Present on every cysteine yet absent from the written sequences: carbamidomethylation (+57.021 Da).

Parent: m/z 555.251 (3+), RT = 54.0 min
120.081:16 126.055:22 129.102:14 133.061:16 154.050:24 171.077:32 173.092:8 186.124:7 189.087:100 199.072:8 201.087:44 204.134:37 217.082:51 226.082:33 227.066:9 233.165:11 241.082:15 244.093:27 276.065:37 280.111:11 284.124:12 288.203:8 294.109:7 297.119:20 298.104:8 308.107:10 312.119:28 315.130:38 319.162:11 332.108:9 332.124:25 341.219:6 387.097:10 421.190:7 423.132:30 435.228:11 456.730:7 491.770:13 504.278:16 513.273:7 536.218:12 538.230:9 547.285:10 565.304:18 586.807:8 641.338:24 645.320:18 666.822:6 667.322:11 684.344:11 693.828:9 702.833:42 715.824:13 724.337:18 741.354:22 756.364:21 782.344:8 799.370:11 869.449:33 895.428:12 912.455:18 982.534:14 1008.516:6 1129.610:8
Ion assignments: 204.13: y(2) | 319.16: y(3) | 547.29: y(5) | 684.34: y(6) | 799.37: y(7) | 912.46: y(8) | 456.73: y(8)++ | 513.27: y(9)++ | 586.81: y(10)++ | 666.82: y(11)++ | 724.34: y(12)++ | 217.08: b(2) | 332.11: b(3) | 129.10: y(1)-H2O | 186.12: y(2)-H2O | 667.32: y(6)-NH3 | 782.34: y(7)-NH3 | 895.43: y(8)-NH3 | 1008.52: y(9)-NH3 | 715.82: y(12)-NH3++ | 199.07: b(2)-H2O | 189.09: a(2) | 421.19: int(CFI) | 423.13: int(DCF) | 536.22: int(DCFI) | 120.08: F immonium
First choice: SEDCFILDHGK[+43.0058]DGK
Certainty: more likely than not
Neutral mass: 1662.731 Da

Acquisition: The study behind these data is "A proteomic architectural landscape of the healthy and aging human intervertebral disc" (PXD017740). Derived from Homo sapiens. Conditions of this sample: material: intervertebral disc; extract: 4M guanidine hydrochloride extract, tryptic peptides; fraction: high pH reversed-phase fraction 2. Digestion: trypsin. Peptides were fragmented with HCD and the spectra were recorded on Orbitrap Fusion Lumos.